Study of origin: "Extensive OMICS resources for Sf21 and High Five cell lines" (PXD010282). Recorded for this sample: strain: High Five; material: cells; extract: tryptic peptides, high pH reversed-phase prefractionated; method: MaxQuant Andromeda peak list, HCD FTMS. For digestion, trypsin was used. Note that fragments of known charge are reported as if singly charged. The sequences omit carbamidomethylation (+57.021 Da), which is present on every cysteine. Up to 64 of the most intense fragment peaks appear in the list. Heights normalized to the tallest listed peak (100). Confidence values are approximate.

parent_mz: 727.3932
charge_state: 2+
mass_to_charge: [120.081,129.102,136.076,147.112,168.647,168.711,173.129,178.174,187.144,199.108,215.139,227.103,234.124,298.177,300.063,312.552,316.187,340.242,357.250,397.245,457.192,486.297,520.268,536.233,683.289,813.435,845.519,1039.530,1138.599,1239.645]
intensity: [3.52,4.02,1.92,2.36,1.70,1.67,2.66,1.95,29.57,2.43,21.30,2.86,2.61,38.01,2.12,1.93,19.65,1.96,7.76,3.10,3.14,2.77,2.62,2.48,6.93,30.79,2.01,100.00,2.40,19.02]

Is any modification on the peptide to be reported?
No, none.

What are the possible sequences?
TITVPEPTEEPIK - secure, 99%

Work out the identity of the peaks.
147.112 [y1] | 357.250 [y3] | 486.297 [y4] | 813.435 [y7] | 1039.530 [y9] | 520.268 [y9^2] | 1138.599 [y10] | 1239.645 [y11] | 215.139 [b2] | 316.187 [b3] | 129.102 [y1-H2O] | 298.177 [b3-H2O] | 397.245 [b4-H2O] | 187.144 [a2] | 199.108 [int. PT] | 227.103 [int. PE] | 457.192 [int. EPTE] | 683.289 [int. PEPTEE]

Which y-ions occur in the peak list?
y1, y3, y4, y7, y9, y10 and y11.

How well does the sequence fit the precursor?
The calculated m/z comes out at 727.3929, for an error of +0.5 ppm.